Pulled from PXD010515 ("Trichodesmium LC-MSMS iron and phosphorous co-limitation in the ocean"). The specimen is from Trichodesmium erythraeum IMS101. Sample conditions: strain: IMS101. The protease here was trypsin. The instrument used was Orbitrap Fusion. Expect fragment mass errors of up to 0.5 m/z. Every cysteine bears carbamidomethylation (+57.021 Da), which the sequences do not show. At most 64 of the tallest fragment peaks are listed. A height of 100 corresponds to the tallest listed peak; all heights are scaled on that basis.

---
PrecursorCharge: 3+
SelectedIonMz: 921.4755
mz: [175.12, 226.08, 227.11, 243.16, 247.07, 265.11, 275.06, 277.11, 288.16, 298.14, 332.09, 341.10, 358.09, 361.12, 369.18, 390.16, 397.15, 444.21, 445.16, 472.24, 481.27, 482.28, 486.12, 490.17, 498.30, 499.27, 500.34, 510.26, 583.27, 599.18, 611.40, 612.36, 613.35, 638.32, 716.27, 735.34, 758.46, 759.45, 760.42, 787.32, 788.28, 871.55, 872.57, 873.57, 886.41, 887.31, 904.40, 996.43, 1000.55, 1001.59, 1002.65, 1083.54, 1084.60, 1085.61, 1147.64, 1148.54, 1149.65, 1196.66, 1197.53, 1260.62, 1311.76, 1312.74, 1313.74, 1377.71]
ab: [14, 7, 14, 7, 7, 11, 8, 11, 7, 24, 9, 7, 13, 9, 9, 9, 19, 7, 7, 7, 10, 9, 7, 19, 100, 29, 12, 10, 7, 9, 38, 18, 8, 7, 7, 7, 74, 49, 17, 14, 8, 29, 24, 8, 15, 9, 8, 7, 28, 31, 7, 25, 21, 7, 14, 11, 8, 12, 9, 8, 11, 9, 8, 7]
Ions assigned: 175.12: y1 +R; 288.16: y2 +L; 498.30: y4 +PI; 611.40: y5 +L; 758.46: y6 +F; 871.55: y7 +L; 1000.55: y8 +E; 1147.64: y9 +M[Oxidation]; 1260.62: y10 +L; 904.40: b9; 481.27: y4-NH3; 275.06: b2-H2O; 332.09: b3-H2O; 490.17: b5-H2O; 716.27: b7-H2O; 787.32: b8-H2O; 886.41: b9-H2O; 265.11: a2; 499.27: y4+i; 612.36: y5+i; 788.28: b8-H2O+i; 887.31: b9-H2O+i; 1148.54: y9+i
Shortlist: {"EYGGTPEAVLQNQDLM[Oxidation]ELFLPILR": "highly likely"}
Modifications: oxidation on M16; Monoisotopic mass: 2761.3997 Da; Mass error: +1.8 ppm; Share of listed intensity explained: 50%; Source protein: Thioesterase (Tery_1343, Q116B6); Organism: Trichodesmium erythraeum; Residues the ladder does not order: E1-V9, L10-D14, P21-I22